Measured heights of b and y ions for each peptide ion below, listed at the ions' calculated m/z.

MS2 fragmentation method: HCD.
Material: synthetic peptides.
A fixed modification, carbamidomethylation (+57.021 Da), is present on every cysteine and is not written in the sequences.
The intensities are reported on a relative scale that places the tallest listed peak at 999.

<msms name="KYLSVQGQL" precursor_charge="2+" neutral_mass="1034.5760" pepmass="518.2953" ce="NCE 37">
<mz>132.102 260.160 292.166 317.182 388.719 405.250 445.241 492.282 591.350 719.409 776.430 904.489</mz>
<rel>856 95 202 71 48 619 190 535 999 416 262 119</rel>
<ann>"y1" "y2" "b2" "y3" "b7^2" "b3" "y4" "b4" "b5" "b6" "b7" "b8"</ann>
</msms>

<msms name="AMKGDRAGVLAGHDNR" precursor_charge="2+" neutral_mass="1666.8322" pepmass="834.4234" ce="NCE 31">
<mz>175.119 289.162 404.189 503.228 541.248 583.313 598.269 632.833 640.826 659.329 669.306 690.346 733.385 747.368 782.390 787.388 798.905 938.480 999.540 1009.517 1070.578 1127.599 1264.658 1379.685 1493.728</mz>
<rel>100 999 50 30 20 490 30 20 20 60 60 40 60 40 50 20 20 60 30 90 20 30 50 480 20</rel>
<ann>"y1" "y2" "y3" "b5" "y4" "y11^2" "y5" "b13^2" "y12^2" "b6" "y6" "b14^2" "y14^2" "b15^2" "y7" "b8" "y15^2" "y9" "b10" "y10" "b11" "b12" "b13" "b14" "b15"</ann>
</msms>

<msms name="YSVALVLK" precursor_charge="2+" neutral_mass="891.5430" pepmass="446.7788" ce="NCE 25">
<mz>147.113 251.103 260.197 321.731 350.171 359.265 421.208 472.349 534.292 543.386 642.455 729.487</mz>
<rel>80 579 170 50 30 130 20 150 10 579 999 929</rel>
<ann>"y1" "b2" "y2" "y6^2" "b3" "y3" "b4" "y4" "b5" "y5" "y6" "y7"</ann>
</msms>

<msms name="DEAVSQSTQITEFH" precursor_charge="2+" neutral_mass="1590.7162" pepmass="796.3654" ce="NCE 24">
<mz>156.077 245.077 303.145 316.114 415.182 432.188 502.214 533.235 545.762 589.278 630.273 638.812 646.320 674.331 717.305 774.378 875.426 946.411 962.458 1059.495 1090.516 1160.543 1177.548 1276.617 1347.654</mz>
<rel>90 340 80 999 320 100 70 220 10 60 50 60 120 60 30 70 160 30 310 40 110 60 669 70 20</rel>
<ann>"y1" "b2" "y2" "b3" "b4" "y3" "b5" "y4" "y9^2" "y10^2" "b6" "y11^2" "y5" "y12^2" "b7" "y6" "y7" "b9" "y8" "b10" "y9" "b11" "y10" "y11" "y12"</ann>
</msms>

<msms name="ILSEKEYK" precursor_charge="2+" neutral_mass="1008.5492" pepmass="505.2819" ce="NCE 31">
<mz>147.113 227.175 310.176 314.207 392.198 439.219 448.740 567.314 571.345 696.356 700.388 783.388 863.451 896.472</mz>
<rel>50 170 160 10 100 60 180 100 10 70 50 999 20 350</rel>
<ann>"y1" "b2" "y2" "b3" "y6^2" "y3" "y7^2" "y4" "b5" "y5" "b6" "y6" "b7" "y7"</ann>
</msms>

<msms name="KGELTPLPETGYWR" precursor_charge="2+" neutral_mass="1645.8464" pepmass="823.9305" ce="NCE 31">
<mz>175.119 186.124 315.166 361.198 428.250 529.298 559.785 562.303 581.283 610.309 682.331 739.435 811.373 908.426 965.530 1021.510 1118.563 1219.611 1332.695 1461.737 1518.759</mz>
<rel>70 30 70 10 100 200 10 20 20 10 70 70 20 310 10 40 999 200 70 30 80</rel>
<ann>"y1" "b2" "b3" "y2" "b4" "b5" "y9^2" "b11^2" "y4" "y10^2" "y5" "b7" "y6" "y7" "b9" "y8" "y9" "y10" "y11" "y12" "y13"</ann>
</msms>

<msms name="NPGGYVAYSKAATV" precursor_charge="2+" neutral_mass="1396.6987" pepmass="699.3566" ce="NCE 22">
<mz>118.086 212.103 219.134 269.124 290.171 326.146 361.208 489.209 489.303 519.256 536.787 554.775 576.335 588.278 590.293 593.809 640.817 642.335 659.315 739.398 810.436 822.378 909.504 1037.505 1072.567 1108.542 1129.589 1179.579 1186.610 1280.627</mz>
<rel>30 250 549 70 60 160 40 300 110 10 10 120 240 430 310 30 629 999 270 340 519 140 290 40 100 70 130 250 90 10</rel>
<ann>"y1" "b2" "y2" "b3" "y3" "b4" "y4" "b5" "y5" "b10^2" "y10^2" "b11^2" "y6" "b6" "b12^2" "y12^2" "b13^2" "y13^2" "b7" "y7" "y8" "b8" "y9" "b10" "y10" "b11" "y11" "b12" "y12" "b13"</ann>
</msms>

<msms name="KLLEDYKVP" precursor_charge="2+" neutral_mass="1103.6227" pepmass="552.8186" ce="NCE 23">
<mz>116.071 215.139 242.186 355.270 445.753 484.313 495.287 506.297 599.340 621.324 750.367 762.403 863.451 890.498 976.535 989.567</mz>
<rel>619 160 40 20 100 20 999 40 80 10 20 70 40 250 40 509</rel>
<ann>"y1" "y2" "b2" "b3" "b7^2" "b4" "b8^2" "y4" "b5" "y5" "y6" "b6" "y7" "b7" "y8" "b8"</ann>
</msms>

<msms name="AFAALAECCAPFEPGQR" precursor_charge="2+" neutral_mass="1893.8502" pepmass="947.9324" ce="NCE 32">
<mz>175.119 219.113 290.150 303.178 360.199 361.187 457.252 474.271 545.308 586.294 674.351 733.363 830.416 834.381 901.453 994.412 1061.483 1065.449 1221.514 1350.557 1421.594 1534.678 1535.666 1605.715 1676.752</mz>
<rel>80 190 470 20 20 280 999 110 60 90 40 30 579 20 170 10 150 10 250 250 330 90 50 20 10</rel>
<ann>"y1" "b2" "b3" "y2" "y3" "b4" "y4" "b5" "b6" "y5" "b7" "y6" "y7" "b8" "y8" "b9" "y9" "b10" "y10" "y11" "y12" "y13" "b14" "y14" "y15"</ann>
</msms>

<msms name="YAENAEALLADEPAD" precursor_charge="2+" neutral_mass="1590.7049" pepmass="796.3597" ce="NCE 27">
<mz>205.082 302.135 431.177 549.230 617.241 678.273 730.325 749.310 862.394 914.447 975.478 1046.515 1290.585</mz>
<rel>70 999 40 30 70 40 110 70 120 20 90 40 40</rel>
<ann>"y2" "y3" "y4" "b5" "y6" "b6" "y7" "b7" "b8" "y9" "b9" "b10" "b12"</ann>
</msms>

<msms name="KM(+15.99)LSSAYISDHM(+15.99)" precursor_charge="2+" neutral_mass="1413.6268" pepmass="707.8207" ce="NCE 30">
<mz>166.053 276.138 303.112 389.222 418.139 476.254 505.171 618.255 625.298 634.323 781.319 797.386 852.356 910.470 939.388 997.502 1026.420 1112.529 1139.504 1286.539</mz>
<rel>861 507 999 154 246 138 753 369 477 246 369 277 246 215 369 77 630 384 769 246</rel>
<ann>"y1" "b2" "y2" "b3" "y3" "b4" "y4" "y5" "b11^2" "b6" "y6" "b7" "y7" "b8" "y8" "b9" "y9" "b10" "y10" "y11"</ann>
</msms>

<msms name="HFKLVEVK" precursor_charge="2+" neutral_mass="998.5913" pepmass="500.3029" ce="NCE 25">
<mz>147.113 246.181 285.135 375.224 377.716 427.250 431.773 474.292 526.314 587.376 625.382 715.471 754.425 862.540</mz>
<rel>999 909 709 80 60 250 120 60 70 160 140 699 709 569</rel>
<ann>"y1" "y2" "b2" "y3" "b6^2" "b7^2" "y7^2" "y4" "b4" "y5" "b5" "y6" "b6" "y7"</ann>
</msms>

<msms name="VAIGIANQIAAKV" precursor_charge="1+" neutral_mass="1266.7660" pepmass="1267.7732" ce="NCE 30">
<mz>341.218 454.302 501.340 525.340 639.382 743.441 767.441 814.478 880.525 951.562 984.584 1097.668</mz>
<rel>400 260 170 260 220 250 999 340 410 240 240 210</rel>
<ann>"b4" "b5" "y5" "b6" "b7" "y7" "b8" "y8" "b9" "b10" "y10" "y11"</ann>
</msms>

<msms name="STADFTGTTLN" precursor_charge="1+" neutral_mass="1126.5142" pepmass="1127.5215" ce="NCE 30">
<mz>133.061 189.087 246.145 260.124 375.151 522.219 623.267 680.289 781.336</mz>
<rel>172 264 436 402 999 861 655 402 264</rel>
<ann>"y1" "b2" "y2" "b3" "b4" "b5" "b6" "b7" "b8"</ann>
</msms>